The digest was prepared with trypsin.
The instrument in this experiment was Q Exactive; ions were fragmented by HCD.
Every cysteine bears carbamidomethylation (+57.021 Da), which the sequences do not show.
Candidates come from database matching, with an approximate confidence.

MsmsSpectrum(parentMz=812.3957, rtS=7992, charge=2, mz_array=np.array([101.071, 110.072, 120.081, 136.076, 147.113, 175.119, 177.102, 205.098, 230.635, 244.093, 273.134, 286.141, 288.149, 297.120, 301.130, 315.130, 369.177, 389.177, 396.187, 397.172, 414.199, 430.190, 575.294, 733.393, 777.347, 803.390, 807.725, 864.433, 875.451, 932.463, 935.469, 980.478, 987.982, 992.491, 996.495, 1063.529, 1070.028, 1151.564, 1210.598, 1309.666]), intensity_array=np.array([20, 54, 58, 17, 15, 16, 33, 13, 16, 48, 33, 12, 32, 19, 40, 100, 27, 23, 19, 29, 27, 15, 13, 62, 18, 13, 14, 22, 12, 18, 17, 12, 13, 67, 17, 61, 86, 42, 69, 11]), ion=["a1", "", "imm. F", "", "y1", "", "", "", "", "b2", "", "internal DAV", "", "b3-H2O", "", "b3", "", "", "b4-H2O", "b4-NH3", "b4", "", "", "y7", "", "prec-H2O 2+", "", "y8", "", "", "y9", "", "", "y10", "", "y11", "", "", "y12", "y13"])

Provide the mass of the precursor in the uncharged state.
Taking the proton mass 1.00728 off the m/z and then multiplying by 2 gives 1622.777 Da.

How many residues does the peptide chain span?
A total of 16 residues.

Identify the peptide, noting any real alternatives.
QDAVFAGAMPTMASVK - confident, 99%

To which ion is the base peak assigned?
The ion at m/z 315.130 is b3, corresponding to the first 3 residues (QDA), charge 1+.

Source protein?
Dpy-19 like C-mannosyltransferase 1 (DPY19L1, A0A8V0ZG21, Gallus gallus), residues 586 to 601.

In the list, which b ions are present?
b2, b3 and b4.

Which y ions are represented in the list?
y1, y7, y8, y9, y10, y11, y12 and y13.